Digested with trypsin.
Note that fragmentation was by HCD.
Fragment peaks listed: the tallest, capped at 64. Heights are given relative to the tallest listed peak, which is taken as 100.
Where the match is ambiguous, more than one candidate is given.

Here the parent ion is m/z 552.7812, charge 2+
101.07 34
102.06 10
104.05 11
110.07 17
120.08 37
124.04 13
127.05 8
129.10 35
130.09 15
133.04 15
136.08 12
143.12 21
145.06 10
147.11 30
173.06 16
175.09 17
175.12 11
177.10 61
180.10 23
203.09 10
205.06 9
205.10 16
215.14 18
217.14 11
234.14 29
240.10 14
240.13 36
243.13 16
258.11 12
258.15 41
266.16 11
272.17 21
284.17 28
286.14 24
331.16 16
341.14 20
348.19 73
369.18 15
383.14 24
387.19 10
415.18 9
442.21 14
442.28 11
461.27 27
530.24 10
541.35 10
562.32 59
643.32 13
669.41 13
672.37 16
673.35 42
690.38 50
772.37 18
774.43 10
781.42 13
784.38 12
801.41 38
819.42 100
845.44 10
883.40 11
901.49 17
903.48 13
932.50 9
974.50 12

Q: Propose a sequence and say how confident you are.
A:
1. N(deam)GIEQTINSK (confidence 98%)

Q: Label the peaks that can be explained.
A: Q immonium at 101.07, E immonium at 102.06, y1-H2O at 129.10, y1-NH3 at 130.09, a2 at 145.06, y1 at 147.11, b2 at 173.06, internal-TI at 215.14, y2 at 234.14, internal-EQ-H2O at 240.10, internal-IE at 243.13, internal-EQ at 258.11, a3 at 258.15, b3 at 286.14, y3-NH3 at 331.16, y3 at 348.19, a4 at 387.19, b4 at 415.18, y4 at 461.27, y5 at 562.32, y6-H2O at 672.37, y6-NH3 at 673.35, y6 at 690.38, y7-H2O at 801.41, y7 at 819.42, y8 at 932.50

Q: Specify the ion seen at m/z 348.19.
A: The peak at m/z 348.19 comes from y3, that is, the last 3 residues (NSK), charge 1+.

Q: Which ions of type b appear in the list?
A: b2, b3 and b4.

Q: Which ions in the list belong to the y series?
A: y1, y2, y3, y4, y5, y6, y7 and y8.

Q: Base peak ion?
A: m/z 819.42 = y7; the last 7 residues (EQTINSK), charge 1+.